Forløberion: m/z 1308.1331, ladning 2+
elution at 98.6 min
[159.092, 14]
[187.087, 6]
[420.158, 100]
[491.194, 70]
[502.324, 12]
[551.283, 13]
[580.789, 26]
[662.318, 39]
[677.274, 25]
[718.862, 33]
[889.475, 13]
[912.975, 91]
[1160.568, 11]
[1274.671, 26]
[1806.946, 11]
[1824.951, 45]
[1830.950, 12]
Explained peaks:
502.32	y4
889.48	y7 +SHY
1274.67	y12
1824.95	y17
912.98	y17²⁺
420.16	b3 +C(pyrocam)YL
491.19	b4 +A
677.27	b5 +W
1806.95	y17-H2O
551.28	internal PPLQD
159.09	imm W
Possible identities:
1) C(pyrocam)YLAWNPPLQDGGASISHYIIEK: 0.40
2) something else: 0.60

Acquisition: The sample was sourced from Mus musculus. Recorded for this sample: material: soleus muscle fiber sarcoplasm, laser-microdissected; extract: tryptic digest. Peptides were generated by digestion with trypsin. Which instrument? Q Exactive.